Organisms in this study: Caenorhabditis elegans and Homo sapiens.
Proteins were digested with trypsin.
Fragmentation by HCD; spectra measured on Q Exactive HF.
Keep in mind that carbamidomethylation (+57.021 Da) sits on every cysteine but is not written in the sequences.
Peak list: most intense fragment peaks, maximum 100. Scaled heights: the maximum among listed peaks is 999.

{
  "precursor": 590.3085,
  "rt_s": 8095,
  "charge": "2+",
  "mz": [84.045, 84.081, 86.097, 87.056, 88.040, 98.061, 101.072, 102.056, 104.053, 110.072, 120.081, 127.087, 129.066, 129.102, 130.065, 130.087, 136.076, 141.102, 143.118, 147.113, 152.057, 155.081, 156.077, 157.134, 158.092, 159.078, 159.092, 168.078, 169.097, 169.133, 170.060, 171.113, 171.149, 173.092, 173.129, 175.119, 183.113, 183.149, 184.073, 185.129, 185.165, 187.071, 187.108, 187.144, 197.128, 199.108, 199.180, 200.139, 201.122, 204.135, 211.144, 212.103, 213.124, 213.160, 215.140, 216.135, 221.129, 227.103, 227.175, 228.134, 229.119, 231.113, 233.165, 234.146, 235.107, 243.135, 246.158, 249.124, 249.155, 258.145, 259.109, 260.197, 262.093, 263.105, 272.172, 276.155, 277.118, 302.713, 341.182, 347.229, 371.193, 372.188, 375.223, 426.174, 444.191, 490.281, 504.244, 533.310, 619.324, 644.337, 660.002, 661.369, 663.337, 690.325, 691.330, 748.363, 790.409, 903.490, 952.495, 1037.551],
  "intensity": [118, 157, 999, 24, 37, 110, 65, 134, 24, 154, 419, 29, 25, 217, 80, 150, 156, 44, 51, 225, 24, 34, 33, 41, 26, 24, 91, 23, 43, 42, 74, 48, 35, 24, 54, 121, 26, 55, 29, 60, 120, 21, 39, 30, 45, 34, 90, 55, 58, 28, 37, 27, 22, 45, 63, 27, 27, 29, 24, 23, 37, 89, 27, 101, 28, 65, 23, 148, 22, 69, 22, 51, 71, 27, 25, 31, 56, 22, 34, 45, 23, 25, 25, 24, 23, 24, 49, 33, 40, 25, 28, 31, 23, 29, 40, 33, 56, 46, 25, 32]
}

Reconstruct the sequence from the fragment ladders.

At charge 2+, a precursor m/z of 590.3085 gives a neutral mass of 1178.602 Da.

The y ladder begins at 19.018 (water plus a proton) and is read from the C-terminus:
y1 147.113: +128.095 = K
y2 234.146: +87.033 = S
y3 347.229: +113.083 = L/I
y4 533.310: +186.081 = W
y5 661.369: +128.059 = Q
y6 790.409: +129.040 = E
y7 903.490: +113.081 = L/I
Beyond the last y ion, up to the whole peptide (MH+): 276.12 = a gap, perhaps E + F

Putting the steps together: [gap 276.12]LEQWLSK. This is not a full sequence. L = Leu or Ile.

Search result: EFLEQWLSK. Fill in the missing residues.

276.12: EF, 276.111 by calculation
The peptide's calculated mass is 1178.597 Da.

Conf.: high, 99%
Interpreted peaks:
ion	m/z
y1 +K	147.113
y2 +S	234.146
y3 +L	347.229
y4 +W	533.310
y5 +Q	661.369
y6 +E	790.409
y7 +L	903.490
b2 +EF	277.118
y1-H2O	129.102
y1-NH3	130.087
y2-H2O	216.135
y5-NH3	644.337
b2-H2O	259.109
b3-H2O	372.188
a1	102.056
a2	249.124
int. LEQ	371.193
int. EQW-H2O	426.174
int. EQW	444.191
immonium E-H2O	84.045
immonium K-NH3	84.081
immonium L/I	86.097
immonium Q	101.072
immonium F	120.081
immonium W	159.092